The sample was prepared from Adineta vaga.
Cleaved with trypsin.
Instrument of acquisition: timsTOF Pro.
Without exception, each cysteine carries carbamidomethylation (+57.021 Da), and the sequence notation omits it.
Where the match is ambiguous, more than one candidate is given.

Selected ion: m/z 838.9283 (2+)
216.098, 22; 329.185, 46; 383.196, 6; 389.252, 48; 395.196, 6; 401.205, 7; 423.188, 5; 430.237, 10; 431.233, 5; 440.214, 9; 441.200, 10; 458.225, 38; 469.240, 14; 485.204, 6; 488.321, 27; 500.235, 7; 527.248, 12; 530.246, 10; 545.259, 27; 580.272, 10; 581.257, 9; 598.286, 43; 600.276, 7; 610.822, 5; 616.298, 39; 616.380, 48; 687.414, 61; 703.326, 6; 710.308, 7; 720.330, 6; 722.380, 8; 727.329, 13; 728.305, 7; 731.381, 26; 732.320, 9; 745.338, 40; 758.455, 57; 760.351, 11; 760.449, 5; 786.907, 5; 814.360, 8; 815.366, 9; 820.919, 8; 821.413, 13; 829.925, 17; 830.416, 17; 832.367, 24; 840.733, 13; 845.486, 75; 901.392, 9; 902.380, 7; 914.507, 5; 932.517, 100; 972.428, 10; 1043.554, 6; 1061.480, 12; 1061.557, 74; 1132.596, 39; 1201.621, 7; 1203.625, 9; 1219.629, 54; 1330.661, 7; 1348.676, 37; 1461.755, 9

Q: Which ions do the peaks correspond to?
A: {"216.098": "b2", "329.185": "b3", "389.252": "y3", "401.205": "int IESA", "440.214": "b4-H2O", "441.200": "b4-NH3", "458.225": "b4", "488.321": "y4", "527.248": "b5-H2O", "545.259": "b5", "598.286": "b6-H2O", "616.298": "b6", "616.380": "y5", "687.414": "y6", "722.380": "y14-H2O++", "727.329": "b7-H2O", "728.305": "b7-NH3", "731.381": "y14++", "745.338": "b7", "758.455": "y7", "786.907": "y15-NH3++", "814.360": "b8-H2O", "829.925": "p-H2O++", "830.416": "p-NH3++", "832.367": "b8", "845.486": "y8", "901.392": "b9-H2O", "902.380": "b9-NH3", "914.507": "y9-H2O", "932.517": "y9", "972.428": "b10-H2O", "1043.554": "y10-H2O", "1061.480": "b11", "1061.557": "y10", "1132.596": "y11", "1201.621": "y12-H2O", "1219.629": "y12", "1330.661": "y13-H2O", "1348.676": "y13", "1461.755": "y14"}

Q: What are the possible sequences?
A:
  SQIESAESSAAQVLTR - 99%

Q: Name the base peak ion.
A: That peak, m/z 932.517, is y9: the last 9 residues (SSAAQVLTR), charge 1+.

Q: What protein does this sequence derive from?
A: Paramyosin (OXD698_LOCUS21147, A0A819ECY8, Adineta steineri), residues 776 to 791; the same sequence is also encoded elsewhere (other genes: 9).

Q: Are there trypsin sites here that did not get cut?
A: None.

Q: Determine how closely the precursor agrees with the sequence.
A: Theory gives m/z 838.9261; the error is then +2.6 ppm.